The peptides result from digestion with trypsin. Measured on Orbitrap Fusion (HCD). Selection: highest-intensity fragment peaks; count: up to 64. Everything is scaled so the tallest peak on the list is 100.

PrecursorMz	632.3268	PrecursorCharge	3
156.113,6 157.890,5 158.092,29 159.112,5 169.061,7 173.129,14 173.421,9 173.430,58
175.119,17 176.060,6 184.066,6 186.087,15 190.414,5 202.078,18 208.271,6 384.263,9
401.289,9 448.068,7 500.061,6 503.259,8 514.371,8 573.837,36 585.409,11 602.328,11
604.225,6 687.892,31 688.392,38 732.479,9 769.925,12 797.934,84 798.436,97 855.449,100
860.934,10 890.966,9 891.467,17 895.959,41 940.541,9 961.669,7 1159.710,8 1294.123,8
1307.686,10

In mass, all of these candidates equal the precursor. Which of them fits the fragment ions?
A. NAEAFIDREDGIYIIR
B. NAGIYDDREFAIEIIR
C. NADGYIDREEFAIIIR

C, sequence NADGYIDREEFAIIIR.

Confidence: 99%
Peak assignments: y14++ = 855.45, y13++ iso1 = 798.44, y13++ = 797.93, y11++ iso1 = 688.39, y9++ = 573.84, y11++ = 687.89, a2+ = 158.09, y1+ = 175.12, y15++ iso1 = 891.47, b2+ = 186.09, y5+ = 585.41, b15++ = 860.93, y6+ = 732.48, y3+ = 401.29, y15++ = 890.97, y3-NH3+ = 384.26, y4+ = 514.37, b2-NH3+ = 169.06